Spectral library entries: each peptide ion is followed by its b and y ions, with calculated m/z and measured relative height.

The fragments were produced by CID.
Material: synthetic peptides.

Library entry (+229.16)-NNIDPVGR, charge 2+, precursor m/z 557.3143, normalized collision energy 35
(175.119 1%) y1
(344.213 1%) b1
(428.262 100%) y4
(458.256 2%) b2
(543.289 2%) y5
(571.340 1%) b3
(686.367 96%) b4
(882.488 1%) b6
(939.510 1%) b7

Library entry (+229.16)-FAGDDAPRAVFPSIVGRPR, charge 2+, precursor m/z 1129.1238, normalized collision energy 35
(377.239 1%) b1
(448.276 2%) b2
(505.297 1%) b3
(620.324 24%) b4
(726.433 3%) y13++
(735.351 46%) b5
(761.952 63%) y14++
(780.904 2%) b13++
(806.388 4%) b6
(819.465 100%) y15++
(837.446 2%) b14++
(876.979 1%) y16++
(881.532 3%) y8
(905.490 1%) y17++
(915.491 1%) b16++
(941.008 1%) y18++
(993.542 14%) b17++
(1028.600 3%) y9
(1042.068 37%) b18++
(1059.542 5%) b8
(1198.705 4%) y11
(1229.648 2%) b10
(1376.716 3%) b11
(1451.859 3%) y13
(1473.769 1%) b12
(1522.896 27%) y14
(1637.923 12%) y15
(1673.885 1%) b14
(1986.076 2%) b17

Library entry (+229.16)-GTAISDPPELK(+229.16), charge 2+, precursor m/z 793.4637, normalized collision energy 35
(376.276 3%) y1
(388.239 2%) b2
(459.276 4%) b3
(489.360 5%) y2
(572.361 6%) b4
(618.402 4%) y3
(659.393 3%) b5
(715.455 5%) y4
(774.419 100%) b6
(812.508 100%) y5
(927.535 1%) y6
(1014.567 3%) y7
(1097.568 2%) b9
(1127.651 1%) y8
(1210.652 1%) b10

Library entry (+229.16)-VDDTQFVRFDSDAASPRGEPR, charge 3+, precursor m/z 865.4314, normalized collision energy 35
(272.172 16%) y2
(329.239 1%) b1
(444.266 9%) b2
(458.236 3%) y4
(470.752 9%) y9++
(559.292 21%) b3
(571.781 8%) y11++
(595.822 5%) b8++
(669.356 11%) b9++
(702.829 2%) y13++
(711.390 2%) y6
(726.870 35%) b10++
(770.386 2%) b11++
(780.879 4%) y14++
(788.399 3%) b5
(798.422 2%) y7
(827.899 40%) b12++
(830.414 2%) y15++
(898.936 2%) b14++
(935.467 2%) b6
(940.496 21%) y9
(942.452 4%) b15++
(990.979 3%) b16++
(1018.501 19%) y18++
(1034.536 3%) b7
(1055.523 2%) y10
(1069.029 3%) b17++
(1076.014 10%) y19++
(1097.540 5%) b18++
(1133.528 3%) y20++
(1142.555 9%) y11
(1162.061 100%) b19++
(1190.637 2%) b8
(1210.588 17%) b20++
(1452.732 6%) b10
(1654.791 6%) b12

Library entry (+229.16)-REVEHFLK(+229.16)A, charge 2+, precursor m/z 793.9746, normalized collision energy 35
(386.271 8%) b1
(422.766 1%) y5++
(447.313 15%) y2
(514.280 2%) b6++
(515.314 5%) b2
(560.397 14%) y3
(570.822 2%) b7++
(614.382 6%) b3
(707.465 22%) y4
(743.425 38%) b4
(749.451 100%) b8++
(844.524 39%) y5
(880.484 8%) b5
(973.567 6%) y6
(1027.552 7%) b6
(1072.635 8%) y7
(1140.636 11%) b7
(1201.678 12%) y8